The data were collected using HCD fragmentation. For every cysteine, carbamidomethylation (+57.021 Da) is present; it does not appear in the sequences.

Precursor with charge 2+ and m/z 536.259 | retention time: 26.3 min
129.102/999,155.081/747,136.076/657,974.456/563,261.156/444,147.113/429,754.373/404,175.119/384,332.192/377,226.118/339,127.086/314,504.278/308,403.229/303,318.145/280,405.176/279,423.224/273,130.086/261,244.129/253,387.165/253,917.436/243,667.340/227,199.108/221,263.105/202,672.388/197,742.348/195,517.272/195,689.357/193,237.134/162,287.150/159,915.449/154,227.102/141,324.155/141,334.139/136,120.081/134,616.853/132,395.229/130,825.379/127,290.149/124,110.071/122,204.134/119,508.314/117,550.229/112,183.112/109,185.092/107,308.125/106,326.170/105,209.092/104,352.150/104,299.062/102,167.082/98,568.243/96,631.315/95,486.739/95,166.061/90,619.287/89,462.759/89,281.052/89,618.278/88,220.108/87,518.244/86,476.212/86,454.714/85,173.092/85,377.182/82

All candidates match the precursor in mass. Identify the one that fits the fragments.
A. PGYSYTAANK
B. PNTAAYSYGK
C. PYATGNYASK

A. The counts of b and y ions that match are 13 for A, 4 for B and 2 for C.

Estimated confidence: 0.99
Matched peaks: 127.086: a2, 129.102: y1-H2O, 130.086: y1-NH3, 136.076: imm. Y, 147.113: y1, 155.081: b2, 173.092: int(TA), 244.129: y2-NH3, 261.156: y2, 290.149: a3, 308.125: int(GYS), 318.145: b3, 332.192: y3, 334.139: int(SYT-H2O), 352.150: int(SYT), 377.182: a4, 387.165: b4-H2O, 403.229: y4, 405.176: b4, 504.278: y5, 550.229: b5-H2O, 568.243: b5, 667.340: y6, 754.373: y7, 917.436: y8, 974.456: y9